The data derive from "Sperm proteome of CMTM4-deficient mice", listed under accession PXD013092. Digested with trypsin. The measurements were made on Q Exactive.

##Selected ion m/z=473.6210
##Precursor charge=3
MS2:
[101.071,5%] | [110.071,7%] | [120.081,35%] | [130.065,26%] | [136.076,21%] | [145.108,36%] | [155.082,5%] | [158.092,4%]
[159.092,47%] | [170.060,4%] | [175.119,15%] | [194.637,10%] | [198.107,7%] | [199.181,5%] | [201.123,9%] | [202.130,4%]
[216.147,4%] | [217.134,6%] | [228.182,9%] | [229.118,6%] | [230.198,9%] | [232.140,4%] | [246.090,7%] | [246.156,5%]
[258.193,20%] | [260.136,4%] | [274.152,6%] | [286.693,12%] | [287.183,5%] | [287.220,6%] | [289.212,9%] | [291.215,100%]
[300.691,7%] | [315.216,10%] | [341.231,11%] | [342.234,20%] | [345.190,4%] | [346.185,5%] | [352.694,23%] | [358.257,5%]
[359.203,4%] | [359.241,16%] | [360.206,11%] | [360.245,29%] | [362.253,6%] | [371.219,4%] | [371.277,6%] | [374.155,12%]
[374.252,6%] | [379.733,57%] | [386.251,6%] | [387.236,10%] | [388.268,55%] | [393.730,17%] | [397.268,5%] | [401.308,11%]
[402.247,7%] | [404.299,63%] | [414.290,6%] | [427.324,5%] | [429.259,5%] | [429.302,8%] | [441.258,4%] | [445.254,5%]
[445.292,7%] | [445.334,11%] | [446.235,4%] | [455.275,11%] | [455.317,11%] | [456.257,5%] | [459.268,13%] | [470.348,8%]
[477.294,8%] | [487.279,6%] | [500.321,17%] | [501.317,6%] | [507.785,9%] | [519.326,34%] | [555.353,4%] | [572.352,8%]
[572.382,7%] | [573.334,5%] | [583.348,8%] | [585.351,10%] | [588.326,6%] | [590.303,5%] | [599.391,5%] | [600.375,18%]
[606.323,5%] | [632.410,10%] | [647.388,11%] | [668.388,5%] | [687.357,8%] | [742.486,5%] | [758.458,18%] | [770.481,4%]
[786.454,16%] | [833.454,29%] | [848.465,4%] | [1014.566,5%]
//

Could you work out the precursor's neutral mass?
1417.841 Da, the result of (m/z minus 1.00728) times 3.

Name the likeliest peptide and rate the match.
[+144.1021]-IELFADVVPK[+144.1021]
Confidence in the match: 90%

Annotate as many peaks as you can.
y1 at 291.215, y2 at 388.268, tag ion at 145.108, Imm-F at 120.081, b6 at 833.454, b1 at 258.193, b3 at 500.321, a2 at 359.241, b4 at 647.388, b2 at 387.236, y2++ at 194.637, a1 at 230.198

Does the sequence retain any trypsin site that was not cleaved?
Missed sites: 0.

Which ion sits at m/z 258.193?
m/z 258.193 is identified as b1, representing the first residue (I), charge 1+.

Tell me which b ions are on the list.
b1, b2, b3, b4 and b6.